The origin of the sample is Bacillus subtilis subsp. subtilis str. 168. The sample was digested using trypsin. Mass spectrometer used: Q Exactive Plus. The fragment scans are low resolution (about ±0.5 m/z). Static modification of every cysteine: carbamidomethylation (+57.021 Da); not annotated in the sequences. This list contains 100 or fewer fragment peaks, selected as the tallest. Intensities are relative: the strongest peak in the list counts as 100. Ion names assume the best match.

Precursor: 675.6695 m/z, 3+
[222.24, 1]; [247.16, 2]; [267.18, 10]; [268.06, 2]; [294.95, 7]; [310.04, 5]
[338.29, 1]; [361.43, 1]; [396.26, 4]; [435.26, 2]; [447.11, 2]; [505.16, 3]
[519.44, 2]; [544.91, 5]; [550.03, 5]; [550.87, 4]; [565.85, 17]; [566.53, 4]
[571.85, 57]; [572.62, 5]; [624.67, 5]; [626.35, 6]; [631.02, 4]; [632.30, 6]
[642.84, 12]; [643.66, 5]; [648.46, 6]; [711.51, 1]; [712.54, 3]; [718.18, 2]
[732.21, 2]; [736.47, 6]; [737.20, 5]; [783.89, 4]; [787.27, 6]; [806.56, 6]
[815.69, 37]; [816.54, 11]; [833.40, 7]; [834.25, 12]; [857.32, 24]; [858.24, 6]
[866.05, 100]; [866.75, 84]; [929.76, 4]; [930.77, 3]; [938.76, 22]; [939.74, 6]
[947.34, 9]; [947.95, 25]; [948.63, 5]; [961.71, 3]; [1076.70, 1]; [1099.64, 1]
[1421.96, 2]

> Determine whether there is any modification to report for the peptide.
Yes, modified as follows: oxidation on M8.

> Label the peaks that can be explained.
267.18 (a2), 294.95 (b2), 310.04 (y2), 396.26 (b3), 550.03 (y9 2+), 571.85 (y15-H2O 3+), 736.47 (y12 2+), 806.56 (y14-H2O 2+), 815.69 (y14 2+), 833.40 (y7), 857.32 (y15-H2O 2+ or y15-NH3 2+), 866.05 (y15 2+), 938.76 (y16-H2O 2+), 947.95 (y16 2+)

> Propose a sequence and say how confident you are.
#1 MYTGTILM[+15.9949]HQTSVHVYK - 99%